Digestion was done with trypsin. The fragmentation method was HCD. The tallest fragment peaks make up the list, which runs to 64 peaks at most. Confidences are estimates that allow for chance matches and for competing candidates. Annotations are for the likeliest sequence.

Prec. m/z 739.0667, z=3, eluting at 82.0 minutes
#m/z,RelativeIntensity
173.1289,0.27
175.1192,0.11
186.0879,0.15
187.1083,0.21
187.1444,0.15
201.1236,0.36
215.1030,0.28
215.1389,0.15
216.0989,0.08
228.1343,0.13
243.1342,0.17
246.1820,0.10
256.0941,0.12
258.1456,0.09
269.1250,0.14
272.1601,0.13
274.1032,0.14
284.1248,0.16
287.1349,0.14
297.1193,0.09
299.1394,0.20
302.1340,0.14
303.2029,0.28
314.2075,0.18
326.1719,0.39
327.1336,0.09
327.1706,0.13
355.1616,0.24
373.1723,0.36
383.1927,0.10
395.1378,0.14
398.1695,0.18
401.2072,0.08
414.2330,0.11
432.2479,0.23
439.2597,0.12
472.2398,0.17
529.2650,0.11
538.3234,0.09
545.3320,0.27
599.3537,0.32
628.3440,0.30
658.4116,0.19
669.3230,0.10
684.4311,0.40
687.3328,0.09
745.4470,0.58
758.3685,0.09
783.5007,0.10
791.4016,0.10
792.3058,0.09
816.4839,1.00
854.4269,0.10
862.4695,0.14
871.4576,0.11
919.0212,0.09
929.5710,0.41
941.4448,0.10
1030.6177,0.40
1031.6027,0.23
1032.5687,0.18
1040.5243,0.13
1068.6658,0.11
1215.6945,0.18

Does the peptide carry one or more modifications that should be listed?
No, nothing to report.

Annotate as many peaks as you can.
y2 +VK: 246.1820
y3 +G: 303.2029
y4 +E: 432.2479
y5 +L: 545.3320
y6 +L: 658.4116
y7 +S: 745.4470
y8 +A: 816.4839
y9 +L: 929.5710
y10 +T: 1030.6177
y12 +GQ: 1215.6945
b2 +VD: 215.1030
b3 +S: 302.1340
b4 +A: 373.1723
b5 +V: 472.2398
b7 +QS: 687.3328
b8 +A: 758.3685
b9 +L: 871.4576
y4-H2O: 414.2330
y12-H2O++: 599.3537
b3-H2O: 284.1248
b4-H2O: 355.1616
b7-H2O: 669.3230
b9-NH3: 854.4269
a2: 187.1083
int SL-CO: 173.1289
int GQ: 186.0879
int TL-CO: 187.1444
int SL: 201.1236
int TL: 215.1389
int QS: 216.0989
int VQ: 228.1343
int LE: 243.1342
int DSA-H2O: 256.0941
int SAV: 258.1456
int QSA-H2O: 269.1250
int SAL: 272.1601
int DSA: 274.1032
int QSA: 287.1349
int SLL: 314.2075

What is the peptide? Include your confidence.
#1 VDSAVQSALEGQTLASLLEGVK [confident]